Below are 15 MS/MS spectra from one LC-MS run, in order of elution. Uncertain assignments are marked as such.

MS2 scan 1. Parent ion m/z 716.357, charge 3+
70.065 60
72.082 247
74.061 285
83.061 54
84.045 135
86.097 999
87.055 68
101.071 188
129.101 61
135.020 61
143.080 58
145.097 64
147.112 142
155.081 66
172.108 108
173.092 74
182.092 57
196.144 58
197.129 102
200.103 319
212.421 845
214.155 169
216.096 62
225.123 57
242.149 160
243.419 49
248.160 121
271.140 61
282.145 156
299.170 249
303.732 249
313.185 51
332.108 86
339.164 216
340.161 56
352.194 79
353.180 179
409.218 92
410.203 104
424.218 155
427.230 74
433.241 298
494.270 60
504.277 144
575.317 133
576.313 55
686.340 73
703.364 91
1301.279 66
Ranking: {"QAVAAATN(deam)TNDITTAQAAGQTK": "45%", "QAVAAATNTN(deam)DITTAQAAGQTK": "40%", "none of these": "15%"}
Peaks accounted for (first sequence):
70.065 60 ?
72.082 247 Imm-V
74.061 285 y_1 2+
83.061 54 ?
84.045 135 Imm-Q-NH3
86.097 999 Imm-L/I
87.055 68 Imm-N
101.071 188 a_1
129.101 61 y_1-H2O
135.020 61 ?
143.080 58 AA internal
145.097 64 AT-CO internal
147.112 142 y_1
155.081 66 AT-H2O internal
172.108 108 a_2
173.092 74 AT internal
182.092 57 b_2-H2O
196.144 58 ?
197.129 102 ?
200.103 319 b_2
212.421 845 ?
214.155 169 ?
216.096 62 TN internal
225.123 57 ?
242.149 160 AVA internal
243.419 49 ?
248.160 121 y_2
271.140 61 AQA internal
282.145 156 b_3-NH3
299.170 249 b_3
303.732 249 ?
313.185 51 AVAA internal
332.108 86 ?
339.164 216 ?
340.161 56 ?
352.194 79 y_7 2+
353.180 179 b_4-NH3
409.218 92 ?
410.203 104 ?
424.218 155 b_5-NH3
427.230 74 ?
433.241 298 y_4
494.270 60 b_6-H2O
504.277 144 y_5
575.317 133 y_6
576.313 55 ?
686.340 73 y_7-NH3
703.364 91 y_7
1301.279 66 ?

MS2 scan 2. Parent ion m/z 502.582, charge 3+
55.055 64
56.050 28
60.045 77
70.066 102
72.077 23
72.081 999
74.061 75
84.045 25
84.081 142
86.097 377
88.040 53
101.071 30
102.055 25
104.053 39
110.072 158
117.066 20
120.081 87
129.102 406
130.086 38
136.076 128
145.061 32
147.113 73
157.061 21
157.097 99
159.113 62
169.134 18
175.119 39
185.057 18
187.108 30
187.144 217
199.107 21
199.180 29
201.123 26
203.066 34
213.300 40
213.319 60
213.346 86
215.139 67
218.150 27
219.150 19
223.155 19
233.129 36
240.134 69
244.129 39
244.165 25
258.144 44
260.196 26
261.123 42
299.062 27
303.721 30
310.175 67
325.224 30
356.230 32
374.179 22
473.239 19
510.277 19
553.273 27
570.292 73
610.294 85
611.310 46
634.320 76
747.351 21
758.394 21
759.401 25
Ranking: {"KQVYDVSDPYYK picked at isotope +1": "98%"}
Peaks accounted for:
55.055 64 ?
56.050 28 ?
60.045 77 Imm-S
70.066 102 Imm-P
72.077 23 ?
72.081 999 Imm-V
74.061 75 y_1 2+
84.045 25 Imm-Q-NH3
84.081 142 Imm-K-NH3
86.097 377 ?
88.040 53 Imm-D
101.071 30 Imm-Q
102.055 25 ?
104.053 39 ?
110.072 158 ?
117.066 20 ?
120.081 87 b_2-H2O 2+
129.102 406 y_1-H2O
130.086 38 y_1-NH3
136.076 128 Imm-Y
145.061 32 ?
147.113 73 y_1
157.061 21 ?
157.097 99 ?
159.113 62 ?
169.134 18 ?
175.119 39 ?
185.057 18 ?
187.108 30 ?
187.144 217 ?
199.107 21 ?
199.180 29 ?
201.123 26 ?
203.066 34 ?
213.300 40 ?
213.319 60 ?
213.346 86 ?
215.139 67 ?
218.150 27 ?
219.150 19 ?
223.155 19 ?
233.129 36 ?
240.134 69 b_2-NH3
244.129 39 ?
244.165 25 ?
258.144 44 ?
260.196 26 ?
261.123 42 ?
299.062 27 ?
303.721 30 ?
310.175 67 y_2
325.224 30 ?
356.230 32 b_3
374.179 22 ?
473.239 19 y_3
510.277 19 ?
553.273 27 ?
570.292 73 y_4
610.294 85 ?
611.310 46 ?
634.320 76 b_5
747.351 21 ?
758.394 21 ?
759.401 25 ?

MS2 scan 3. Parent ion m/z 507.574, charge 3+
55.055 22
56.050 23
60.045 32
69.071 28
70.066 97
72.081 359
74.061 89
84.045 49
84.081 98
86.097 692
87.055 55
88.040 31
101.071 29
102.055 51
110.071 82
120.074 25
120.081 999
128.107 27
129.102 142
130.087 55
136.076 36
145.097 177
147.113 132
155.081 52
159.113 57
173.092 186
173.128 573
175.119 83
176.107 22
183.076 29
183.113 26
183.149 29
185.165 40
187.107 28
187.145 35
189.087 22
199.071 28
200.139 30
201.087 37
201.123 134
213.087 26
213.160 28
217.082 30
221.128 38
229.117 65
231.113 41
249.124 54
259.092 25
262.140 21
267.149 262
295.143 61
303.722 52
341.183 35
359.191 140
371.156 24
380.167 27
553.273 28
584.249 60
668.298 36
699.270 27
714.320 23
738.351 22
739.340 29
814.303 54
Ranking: {"FFTAESVAN(deam)GHPDK": "40%", "none of these": "60%"}
Peaks accounted for:
55.055 22 ?
56.050 23 ?
60.045 32 Imm-S
69.071 28 ?
70.066 97 Imm-P
72.081 359 Imm-V
74.061 89 y_1 2+
84.045 49 Imm-E-H2O
84.081 98 Imm-K-NH3
86.097 692 ?
87.055 55 ?
88.040 31 Imm-D
101.071 29 ?
102.055 51 Imm-E
110.071 82 Imm-H
120.074 25 ?
120.081 999 Imm-F
128.107 27 ?
129.102 142 y_1-H2O
130.087 55 y_1-NH3
136.076 36 ?
145.097 177 TA-CO internal
147.113 132 y_1
155.081 52 TA-H2O internal
159.113 57 SV-CO internal
173.092 186 TA internal
173.128 573 ?
175.119 83 ?
176.107 22 ?
183.076 29 AE-H2O internal
183.113 26 ?
183.149 29 ?
185.165 40 ?
187.107 28 SV internal
187.145 35 ?
189.087 22 ES-CO internal
199.071 28 ES-H2O internal
200.139 30 ?
201.087 37 AE internal
201.123 134 ?
213.087 26 PD internal
213.160 28 ?
217.082 30 ES internal
221.128 38 FT-CO internal
229.117 65 ?
231.113 41 FT-H2O internal
249.124 54 FT internal
259.092 25 ?
262.140 21 y_2
267.149 262 a_2
295.143 61 b_2
303.722 52 ?
341.183 35 y_3-H2O
359.191 140 y_3
371.156 24 ?
380.167 27 ?
553.273 28 y_5
584.249 60 ?
668.298 36 y_6
699.270 27 ?
714.320 23 ?
738.351 22 ?
739.340 29 y_7
814.303 54 ?

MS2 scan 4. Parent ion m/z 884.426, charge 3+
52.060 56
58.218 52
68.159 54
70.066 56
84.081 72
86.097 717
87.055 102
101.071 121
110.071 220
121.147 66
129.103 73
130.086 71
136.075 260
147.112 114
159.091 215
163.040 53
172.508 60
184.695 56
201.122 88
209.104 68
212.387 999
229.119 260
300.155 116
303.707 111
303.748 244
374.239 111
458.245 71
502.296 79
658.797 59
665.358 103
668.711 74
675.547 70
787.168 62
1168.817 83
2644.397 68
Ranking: {"IDAWLHPGQDTSNTGYQTYQNLK picked at isotope +1": "90%"}
Peaks accounted for:
52.060 56 ?
58.218 52 ?
68.159 54 ?
70.066 56 Imm-P
84.081 72 Imm-K-NH3
86.097 717 Imm-L/I
87.055 102 Imm-N
101.071 121 Imm-Q
110.071 220 Imm-H
121.147 66 ?
129.103 73 y_1-H2O
130.086 71 y_1-NH3
136.075 260 Imm-Y
147.112 114 y_1
159.091 215 Imm-W
163.040 53 ?
172.508 60 ?
184.695 56 ?
201.122 88 a_2
209.104 68 ?
212.387 999 ?
229.119 260 b_2
300.155 116 b_3
303.707 111 ?
303.748 244 ?
374.239 111 y_3
458.245 71 ?
502.296 79 y_4
658.797 59 ?
665.358 103 y_5
668.711 74 ?
675.547 70 ?
787.168 62 ?
1168.817 83 ?
2644.397 68 ?

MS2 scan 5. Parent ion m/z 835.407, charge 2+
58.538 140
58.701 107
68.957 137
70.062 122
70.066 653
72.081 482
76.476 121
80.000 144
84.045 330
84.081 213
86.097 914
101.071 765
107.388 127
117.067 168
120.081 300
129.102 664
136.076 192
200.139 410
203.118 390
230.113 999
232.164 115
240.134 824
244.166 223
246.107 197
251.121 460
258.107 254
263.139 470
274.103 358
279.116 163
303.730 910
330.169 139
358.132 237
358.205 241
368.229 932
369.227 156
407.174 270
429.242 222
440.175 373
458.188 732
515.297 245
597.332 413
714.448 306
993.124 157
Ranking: {"FMQENLYFPAAKPN": "85%", "none of these": "15%"}
Peaks accounted for:
58.538 140 ?
58.701 107 ?
68.957 137 ?
70.062 122 ?
70.066 653 Imm-P
72.081 482 ?
76.476 121 ?
80.000 144 ?
84.045 330 Imm-E-H2O
84.081 213 Imm-K-NH3
86.097 914 Imm-L/I
101.071 765 Imm-Q
107.388 127 ?
117.067 168 ?
120.081 300 Imm-F
129.102 664 ?
136.076 192 Imm-Y
200.139 410 ?
203.118 390 ?
230.113 999 y_2
232.164 115 ?
240.134 824 PAA internal
244.166 223 ?
246.107 197 ?
251.121 460 a_2
258.107 254 ?
263.139 470 ?
274.103 358 ?
279.116 163 b_2
303.730 910 ?
330.169 139 ?
358.132 237 ?
358.205 241 y_3
368.229 932 PAAK internal
369.227 156 ?
407.174 270 b_3
429.242 222 y_4
440.175 373 ?
458.188 732 ?
515.297 245 ?
597.332 413 y_6
714.448 306 ?
993.124 157 ?

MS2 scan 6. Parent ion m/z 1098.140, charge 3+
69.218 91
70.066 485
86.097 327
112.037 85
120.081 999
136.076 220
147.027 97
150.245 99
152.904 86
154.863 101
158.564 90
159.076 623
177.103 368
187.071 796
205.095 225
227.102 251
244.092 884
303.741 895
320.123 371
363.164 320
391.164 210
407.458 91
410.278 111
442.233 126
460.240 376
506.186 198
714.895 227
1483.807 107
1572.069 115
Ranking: {"DAGFDPEYYTAQNDAYDLPYDDYKPSEK picked at isotope +2": "60%", "none of these": "40%"}
Peaks accounted for:
69.218 91 ?
70.066 485 Imm-P
86.097 327 Imm-L/I
112.037 85 ?
120.081 999 Imm-F
136.076 220 Imm-Y
147.027 97 ?
150.245 99 ?
152.904 86 ?
154.863 101 ?
158.564 90 ?
159.076 623 a_2
177.103 368 GF-CO internal
187.071 796 b_2
205.095 225 GF internal
227.102 251 PE internal
244.092 884 b_3
303.741 895 ?
320.123 371 GFD internal
363.164 320 a_4
391.164 210 b_4
407.458 91 ?
410.278 111 ?
442.233 126 y_4-H2O
460.240 376 y_4
506.186 198 b_5
714.895 227 ?
1483.807 107 ?
1572.069 115 ?

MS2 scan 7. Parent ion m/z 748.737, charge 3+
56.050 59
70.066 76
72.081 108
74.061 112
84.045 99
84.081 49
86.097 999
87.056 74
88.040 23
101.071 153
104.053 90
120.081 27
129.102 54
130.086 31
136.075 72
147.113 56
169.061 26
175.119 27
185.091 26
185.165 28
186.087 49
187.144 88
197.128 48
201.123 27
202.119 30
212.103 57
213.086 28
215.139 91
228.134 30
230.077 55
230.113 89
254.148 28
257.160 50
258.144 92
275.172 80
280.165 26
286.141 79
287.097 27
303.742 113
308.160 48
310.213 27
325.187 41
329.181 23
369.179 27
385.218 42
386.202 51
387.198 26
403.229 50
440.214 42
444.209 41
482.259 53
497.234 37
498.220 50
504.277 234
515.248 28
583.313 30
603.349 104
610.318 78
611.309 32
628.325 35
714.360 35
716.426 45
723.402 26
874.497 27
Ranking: {"QTIDGILTLNDGQGTLVTQQK picked at isotope +1": "98%"}
Peaks accounted for:
56.050 59 ?
70.066 76 ?
72.081 108 Imm-V
74.061 112 y_1 2+
84.045 99 Imm-Q-NH3
84.081 49 Imm-K-NH3
86.097 999 Imm-L/I
87.056 74 Imm-N
88.040 23 Imm-D
101.071 153 a_1
104.053 90 ?
120.081 27 ?
129.102 54 y_1-H2O
130.086 31 y_1-NH3
136.075 72 ?
147.113 56 y_1
169.061 26 ?
175.119 27 ?
185.091 26 ?
185.165 28 ?
186.087 49 GQ internal
187.144 88 TI-CO internal
197.128 48 TI-H2O internal
201.123 27 VT internal
202.119 30 y_3 2+
212.103 57 b_2-H2O
213.086 28 b_2-NH3
215.139 91 TI internal
228.134 30 LN internal
230.077 55 ND internal
230.113 89 b_2
254.148 28 ?
257.160 50 y_2-H2O
258.144 92 y_2-NH3
275.172 80 y_2
280.165 26 ?
286.141 79 IDG internal
287.097 27 NDG internal
303.742 113 ?
308.160 48 ?
310.213 27 ?
325.187 41 b_3-H2O
329.181 23 TLN internal
369.179 27 ?
385.218 42 y_3-H2O
386.202 51 y_3-NH3
387.198 26 ?
403.229 50 y_3
440.214 42 b_4-H2O
444.209 41 TLND internal
482.259 53 ?
497.234 37 b_5-H2O
498.220 50 b_5-NH3
504.277 234 y_4
515.248 28 b_5
583.313 30 ?
603.349 104 y_5
610.318 78 b_6-H2O
611.309 32 b_6-NH3
628.325 35 b_6
714.360 35 ?
716.426 45 y_6
723.402 26 b_7-H2O
874.497 27 y_8

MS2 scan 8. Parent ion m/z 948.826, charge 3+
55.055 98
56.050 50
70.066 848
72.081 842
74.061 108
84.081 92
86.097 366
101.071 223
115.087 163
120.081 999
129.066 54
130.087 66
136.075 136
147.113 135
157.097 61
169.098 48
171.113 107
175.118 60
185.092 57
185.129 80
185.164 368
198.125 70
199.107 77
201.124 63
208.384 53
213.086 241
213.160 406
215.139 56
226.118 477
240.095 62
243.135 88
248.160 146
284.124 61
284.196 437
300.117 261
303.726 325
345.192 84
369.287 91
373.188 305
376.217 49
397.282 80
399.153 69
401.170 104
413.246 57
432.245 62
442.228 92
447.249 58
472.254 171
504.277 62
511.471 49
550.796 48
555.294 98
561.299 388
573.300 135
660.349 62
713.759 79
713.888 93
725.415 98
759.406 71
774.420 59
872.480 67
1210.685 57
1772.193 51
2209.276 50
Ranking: {"LVALEQAFPQFVTPDSPTQNVGGAQTK picked at isotope +1": "98%"}
Peaks accounted for:
55.055 98 ?
56.050 50 ?
70.066 848 Imm-P
72.081 842 Imm-V
74.061 108 y_1 2+
84.081 92 Imm-K-NH3
86.097 366 Imm-L/I
101.071 223 Imm-Q
115.087 163 ?
120.081 999 Imm-F
129.066 54 GA internal
130.087 66 y_1-NH3
136.075 136 ?
147.113 135 y_1
157.097 61 VG internal
169.098 48 ?
171.113 107 VA internal
175.118 60 ?
185.092 57 SP internal
185.129 80 AL internal
185.164 368 a_2
198.125 70 PQ-CO internal
199.107 77 TP internal
201.124 63 VT internal
208.384 53 ?
213.086 241 PD internal
213.160 406 b_2
215.139 56 LE-CO internal
226.118 477 PQ internal
240.095 62 ?
243.135 88 LE internal
248.160 146 y_2
284.124 61 ?
284.196 437 b_3
300.117 261 PDS internal
303.726 325 ?
345.192 84 ?
369.287 91 a_4
373.188 305 FPQ internal
376.217 49 y_3
397.282 80 b_4
399.153 69 ?
401.170 104 ?
413.246 57 ?
432.245 62 ?
442.228 92 ALEQ internal
447.249 58 y_4
472.254 171 PQFV internal
504.277 62 y_5
511.471 49 ?
550.796 48 y_11 2+
555.294 98 ?
561.299 388 y_6
573.300 135 PQFVT internal
660.349 62 ?
713.759 79 ?
713.888 93 ?
725.415 98 b_7
759.406 71 ?
774.420 59 y_8
872.480 67 b_8
1210.685 57 ?
1772.193 51 ?
2209.276 50 ?

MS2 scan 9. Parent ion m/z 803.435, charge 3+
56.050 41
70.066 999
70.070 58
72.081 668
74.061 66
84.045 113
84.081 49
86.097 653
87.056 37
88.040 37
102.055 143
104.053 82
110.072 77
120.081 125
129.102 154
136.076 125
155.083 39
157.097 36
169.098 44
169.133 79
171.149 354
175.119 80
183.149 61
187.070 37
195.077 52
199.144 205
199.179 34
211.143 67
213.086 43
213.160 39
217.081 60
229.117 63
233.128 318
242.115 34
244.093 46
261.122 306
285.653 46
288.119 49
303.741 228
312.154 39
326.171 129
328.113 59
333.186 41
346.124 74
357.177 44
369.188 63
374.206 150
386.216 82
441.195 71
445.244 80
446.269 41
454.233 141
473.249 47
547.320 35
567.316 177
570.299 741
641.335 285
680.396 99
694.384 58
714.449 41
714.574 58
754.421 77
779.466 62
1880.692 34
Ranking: {"VVPLDQILVETDAPYLAPSPNR picked at isotope +1": "90%"}
Peaks accounted for:
56.050 41 ?
70.066 999 Imm-P
70.070 58 ?
72.081 668 Imm-V
74.061 66 Imm-T
84.045 113 Imm-E-H2O
84.081 49 ?
86.097 653 Imm-L/I
87.056 37 Imm-N
88.040 37 Imm-D
102.055 143 Imm-E
104.053 82 ?
110.072 77 ?
120.081 125 ?
129.102 154 ?
136.076 125 Imm-Y
155.083 39 ?
157.097 36 ?
169.098 44 AP internal
169.133 79 ?
171.149 354 a_2
175.119 80 y_1
183.149 61 PL-CO internal
187.070 37 DA internal
195.077 52 ?
199.144 205 b_2
199.179 34 ?
211.143 67 PL internal
213.086 43 ?
213.160 39 LV internal
217.081 60 TD internal
229.117 63 LD internal
233.128 318 PY-CO internal
242.115 34 ?
244.093 46 DQ internal
261.122 306 PY internal
285.653 46 y_5 2+
288.119 49 TDA internal
303.741 228 ?
312.154 39 ?
326.171 129 PLD internal
328.113 59 ETD-H2O internal
333.186 41 ?
346.124 74 ETD internal
357.177 44 LDQ internal
369.188 63 y_3-NH3
374.206 150 PYL internal
386.216 82 y_3
441.195 71 ?
445.244 80 APYL internal
446.269 41 ?
454.233 141 ?
473.249 47 y_4
547.320 35 ?
567.316 177 PLDQI internal
570.299 741 y_5
641.335 285 y_6
680.396 99 PLDQIL internal
694.384 58 ?
714.449 41 ?
714.574 58 ?
754.421 77 y_7
779.466 62 ?
1880.692 34 ?

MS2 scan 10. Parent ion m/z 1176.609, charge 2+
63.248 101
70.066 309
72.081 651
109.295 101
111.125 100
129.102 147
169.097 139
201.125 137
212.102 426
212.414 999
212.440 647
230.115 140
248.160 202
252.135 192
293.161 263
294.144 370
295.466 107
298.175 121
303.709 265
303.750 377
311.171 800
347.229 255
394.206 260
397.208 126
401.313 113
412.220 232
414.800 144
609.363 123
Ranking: {"NPVTQTTWAAFEPALDYVVTK picked at isotope +1": "80%", "none of these": "20%"}
Peaks accounted for:
63.248 101 ?
70.066 309 Imm-P
72.081 651 Imm-V
109.295 101 ?
111.125 100 ?
129.102 147 y_1-H2O
169.097 139 PA internal
201.125 137 VT internal
212.102 426 b_2
212.414 999 ?
212.440 647 ?
230.115 140 TQ internal
248.160 202 y_2
252.135 192 ?
293.161 263 b_3-H2O
294.144 370 b_3-NH3
295.466 107 ?
298.175 121 PVT internal
303.709 265 ?
303.750 377 ?
311.171 800 b_3
347.229 255 y_3
394.206 260 b_4-H2O
397.208 126 PALD internal
401.313 113 ?
412.220 232 b_4
414.800 144 ?
609.363 123 y_5

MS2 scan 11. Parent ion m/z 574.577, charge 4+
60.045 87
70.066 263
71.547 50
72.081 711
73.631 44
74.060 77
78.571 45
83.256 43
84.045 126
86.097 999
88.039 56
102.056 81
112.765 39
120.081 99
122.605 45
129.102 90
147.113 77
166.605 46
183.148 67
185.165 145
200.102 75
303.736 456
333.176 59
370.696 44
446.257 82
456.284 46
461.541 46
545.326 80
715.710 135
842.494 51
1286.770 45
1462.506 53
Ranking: {"VLTAAVELAQEDLVSPIVLGEK picked at isotope +1": "90%"}
Peaks accounted for:
60.045 87 Imm-S
70.066 263 Imm-P
71.547 50 ?
72.081 711 Imm-V
73.631 44 ?
74.060 77 y_1 2+
78.571 45 ?
83.256 43 ?
84.045 126 Imm-E-H2O
86.097 999 Imm-L/I
88.039 56 Imm-D
102.056 81 Imm-E
112.765 39 ?
120.081 99 ?
122.605 45 ?
129.102 90 y_1-H2O
147.113 77 y_1
166.605 46 ?
183.148 67 ?
185.165 145 a_2
200.102 75 AQ internal
303.736 456 ?
333.176 59 y_3
370.696 44 ?
446.257 82 y_4
456.284 46 b_5
461.541 46 ?
545.326 80 y_5
715.710 135 ?
842.494 51 y_8
1286.770 45 ?
1462.506 53 ?

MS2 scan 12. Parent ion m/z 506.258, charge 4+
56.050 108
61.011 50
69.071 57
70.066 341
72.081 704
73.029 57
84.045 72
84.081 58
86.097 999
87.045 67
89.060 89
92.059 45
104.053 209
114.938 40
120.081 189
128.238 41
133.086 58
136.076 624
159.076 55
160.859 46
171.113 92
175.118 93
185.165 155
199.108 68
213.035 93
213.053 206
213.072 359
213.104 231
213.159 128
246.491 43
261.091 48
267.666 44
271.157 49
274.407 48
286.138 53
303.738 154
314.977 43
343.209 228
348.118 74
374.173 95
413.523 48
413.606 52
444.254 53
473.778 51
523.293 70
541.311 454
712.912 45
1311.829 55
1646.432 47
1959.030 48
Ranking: {"VIMELMDAVDSYIPTPAR picked at isotope +1": "90%"}
Peaks accounted for:
56.050 108 ?
61.011 50 ?
69.071 57 ?
70.066 341 Imm-P
72.081 704 Imm-V
73.029 57 ?
84.045 72 Imm-E-H2O
84.081 58 ?
86.097 999 Imm-L/I
87.045 67 ?
89.060 89 ?
92.059 45 ?
104.053 209 Imm-M
114.938 40 ?
120.081 189 ?
128.238 41 ?
133.086 58 ?
136.076 624 Imm-Y
159.076 55 ?
160.859 46 ?
171.113 92 AV internal
175.118 93 y_1
185.165 155 a_2
199.108 68 PT internal
213.035 93 ?
213.053 206 ?
213.072 359 ?
213.104 231 ?
213.159 128 b_2
246.491 43 ?
261.091 48 ME internal
267.666 44 ?
271.157 49 y_5 2+
274.407 48 ?
286.138 53 DAV internal
303.738 154 ?
314.977 43 ?
343.209 228 y_3
348.118 74 ?
374.173 95 IME internal
413.523 48 ?
413.606 52 ?
444.254 53 y_4
473.778 51 ?
523.293 70 y_5-H2O
541.311 454 y_5
712.912 45 ?
1311.829 55 ?
1646.432 47 ?
1959.030 48 ?

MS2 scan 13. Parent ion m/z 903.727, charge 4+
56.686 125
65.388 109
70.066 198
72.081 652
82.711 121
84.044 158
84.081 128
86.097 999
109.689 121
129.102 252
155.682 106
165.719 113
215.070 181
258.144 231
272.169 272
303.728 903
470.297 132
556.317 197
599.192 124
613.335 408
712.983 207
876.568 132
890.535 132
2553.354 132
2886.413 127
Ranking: {"TGVVIATSGPGVGNLVTGLMTAN(deam)AESDSVLAIGGQVPR picked at isotope +2": "30%", "TGVVIATSGPGVGN(deam)LVTGLMTANAESDSVLAIGGQVPR picked at isotope +2": "30%", "none of these": "40%"}
Peaks accounted for (first sequence):
56.686 125 ?
65.388 109 ?
70.066 198 Imm-P
72.081 652 Imm-V
82.711 121 ?
84.044 158 Imm-E-H2O
84.081 128 ?
86.097 999 Imm-L/I
109.689 121 ?
129.102 252 ?
155.682 106 ?
165.719 113 ?
215.070 181 ?
258.144 231 b_3
272.169 272 y_2
303.728 903 ?
470.297 132 b_5
556.317 197 y_5
599.192 124 ?
613.335 408 y_6
712.983 207 ?
876.568 132 ?
890.535 132 ?
2553.354 132 ?
2886.413 127 ?

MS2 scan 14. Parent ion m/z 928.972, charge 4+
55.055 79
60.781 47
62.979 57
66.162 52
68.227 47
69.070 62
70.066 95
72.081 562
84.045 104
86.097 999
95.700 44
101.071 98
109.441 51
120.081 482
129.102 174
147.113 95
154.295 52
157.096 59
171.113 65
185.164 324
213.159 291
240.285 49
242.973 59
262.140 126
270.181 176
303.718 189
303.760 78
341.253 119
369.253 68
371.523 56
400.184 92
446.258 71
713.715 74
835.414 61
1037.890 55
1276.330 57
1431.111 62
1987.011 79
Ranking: {"VIGVGGGGSNAVNHMIDEGIQGVDFIVANTDVQALDK picked at isotope +3": "55%", "none of these": "45%"}
Peaks accounted for:
55.055 79 ?
60.781 47 ?
62.979 57 ?
66.162 52 ?
68.227 47 ?
69.070 62 ?
70.066 95 ?
72.081 562 Imm-V
84.045 104 Imm-E-H2O
86.097 999 Imm-L/I
95.700 44 ?
101.071 98 Imm-Q
109.441 51 ?
120.081 482 Imm-F
129.102 174 y_1-H2O
147.113 95 y_1
154.295 52 ?
157.096 59 GV internal
171.113 65 IG internal
185.164 324 a_2
213.159 291 b_2
240.285 49 ?
242.973 59 ?
262.140 126 y_2
270.181 176 b_3
303.718 189 ?
303.760 78 ?
341.253 119 a_4
369.253 68 b_4
371.523 56 ?
400.184 92 QGVD internal
446.258 71 y_4
713.715 74 ?
835.414 61 ?
1037.890 55 ?
1276.330 57 ?
1431.111 62 ?
1987.011 79 ?

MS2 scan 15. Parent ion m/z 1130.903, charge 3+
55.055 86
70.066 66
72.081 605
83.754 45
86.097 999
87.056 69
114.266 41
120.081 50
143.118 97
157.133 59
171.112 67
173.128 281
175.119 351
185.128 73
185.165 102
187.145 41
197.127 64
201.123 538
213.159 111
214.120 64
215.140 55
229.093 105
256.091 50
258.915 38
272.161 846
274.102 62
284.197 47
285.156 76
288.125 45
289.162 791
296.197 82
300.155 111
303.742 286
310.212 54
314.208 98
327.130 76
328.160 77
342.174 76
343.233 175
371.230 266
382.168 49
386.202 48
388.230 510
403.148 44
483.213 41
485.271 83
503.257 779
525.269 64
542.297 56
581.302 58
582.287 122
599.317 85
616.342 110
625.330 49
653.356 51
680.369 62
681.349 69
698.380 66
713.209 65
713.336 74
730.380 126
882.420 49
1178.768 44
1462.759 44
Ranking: {"SLAVNGGVAEFSNNLLTVIADSAETADNIDVNR picked at isotope +1": "85%", "none of these": "15%"}
Peaks accounted for:
55.055 86 ?
70.066 66 ?
72.081 605 Imm-V
83.754 45 ?
86.097 999 Imm-L/I
87.056 69 Imm-N
114.266 41 ?
120.081 50 Imm-F
143.118 97 AV-CO internal
157.133 59 LA-CO internal
171.112 67 AV internal
173.128 281 a_2
175.119 351 y_1
185.128 73 LA internal
185.165 102 VI-CO internal
187.145 41 LT-CO internal
197.127 64 LT-H2O internal
201.123 538 b_2
213.159 111 VI internal
214.120 64 VN internal
215.140 55 LT internal
229.093 105 NN internal
256.091 50 ADS-H2O internal
258.915 38 ?
272.161 846 b_3
274.102 62 ADS internal
284.197 47 LAV internal
285.156 76 AVN internal
288.125 45 ?
289.162 791 y_2
296.197 82 LTV-H2O internal
300.155 111 VAE internal
303.742 286 ?
310.212 54 ?
314.208 98 LTV internal
327.130 76 ?
328.160 77 VNGG internal
342.174 76 ?
343.233 175 a_4
371.230 266 b_4
382.168 49 ?
386.202 48 ?
388.230 510 y_3
403.148 44 DSAE internal
483.213 41 ?
485.271 83 b_5
503.257 779 y_4
525.269 64 b_6-NH3
542.297 56 b_6
581.302 58 b_7-H2O
582.287 122 b_7-NH3
599.317 85 b_7
616.342 110 y_5
625.330 49 ?
653.356 51 ?
680.369 62 b_8-H2O
681.349 69 b_8-NH3
698.380 66 b_8
713.209 65 ?
713.336 74 ?
730.380 126 y_6
882.420 49 ?
1178.768 44 ?
1462.759 44 ?

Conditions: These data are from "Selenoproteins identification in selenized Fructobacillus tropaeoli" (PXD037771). In terms of species, the sample is from Fructobacillus tropaeoli. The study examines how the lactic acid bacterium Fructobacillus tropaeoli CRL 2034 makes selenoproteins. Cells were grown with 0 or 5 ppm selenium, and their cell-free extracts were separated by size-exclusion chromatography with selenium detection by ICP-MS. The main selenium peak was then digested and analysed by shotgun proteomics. Sample conditions: strain: CRL 2034; material: cell-free extract; medium: MRSf; time: 24 h growth; extract: size-exclusion chromatography selenium peak fraction, trypsin digest. Enzyme: trypsin. Instrument: Q Exactive HF (fragmentation by HCD).